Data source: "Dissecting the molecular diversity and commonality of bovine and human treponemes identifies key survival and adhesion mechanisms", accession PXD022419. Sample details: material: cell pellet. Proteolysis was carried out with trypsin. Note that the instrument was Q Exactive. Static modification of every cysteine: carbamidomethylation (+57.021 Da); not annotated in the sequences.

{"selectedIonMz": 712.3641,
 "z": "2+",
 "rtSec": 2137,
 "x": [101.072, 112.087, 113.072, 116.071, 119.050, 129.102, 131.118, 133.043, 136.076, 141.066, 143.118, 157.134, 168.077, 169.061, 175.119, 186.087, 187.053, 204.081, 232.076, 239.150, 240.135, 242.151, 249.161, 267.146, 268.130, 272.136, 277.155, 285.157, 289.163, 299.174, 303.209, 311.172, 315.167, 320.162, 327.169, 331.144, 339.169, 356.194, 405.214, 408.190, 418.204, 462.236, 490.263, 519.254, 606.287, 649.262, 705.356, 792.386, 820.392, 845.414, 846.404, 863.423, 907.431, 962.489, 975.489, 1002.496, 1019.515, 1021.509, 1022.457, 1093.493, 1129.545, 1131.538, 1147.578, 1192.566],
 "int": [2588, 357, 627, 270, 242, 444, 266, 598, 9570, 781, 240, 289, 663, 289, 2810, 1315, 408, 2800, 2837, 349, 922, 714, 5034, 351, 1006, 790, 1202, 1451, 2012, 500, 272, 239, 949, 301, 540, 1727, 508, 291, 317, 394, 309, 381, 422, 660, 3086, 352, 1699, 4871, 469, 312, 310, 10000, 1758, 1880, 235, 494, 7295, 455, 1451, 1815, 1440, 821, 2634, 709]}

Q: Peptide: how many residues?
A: It contains 13 residues.

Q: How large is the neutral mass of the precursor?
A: Neutral mass: 1422.714 Da; formula: (m/z − 1.00728) × 2.

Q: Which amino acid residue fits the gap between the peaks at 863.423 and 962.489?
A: Gap 99.066: valine (V), residue mass 99.068.

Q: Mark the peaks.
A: y8 (863.423) | immonium Y (136.076) | y10 (1019.515) | a2 (249.161) | y7 (792.386) | y5 (606.287) | y1 (175.119) | y11 (1147.578) | immonium Q (101.072) | y2 (289.163) | y9 (962.489) | y6 (705.356) | int QGV (285.157) | int QG (186.087) | b2 (277.155) | int GVAS (315.167) | y2-NH3 (272.136) | int LQ (242.151) | y4 (519.254) | int LQG (299.174) | y10-NH3 (1002.496) | b4 (462.236) | immonium R-NH3 (112.087) | b3 (405.214) | y8-H2O (845.414) | y8-NH3 (846.404) | y3 (418.204) | int QGVA (356.194)

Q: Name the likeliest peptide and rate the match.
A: YLQGVASVSTENR
Probability correct: 99%
Looks chimeric with: CAVADSCAVSLDR, 2+, precursor 712.32. Ions: b2 (232.076) | b3 (331.144) | y4 (490.263) | y8 (907.431) | y9 (1022.457) | y10 (1093.493) | y11 (1192.566)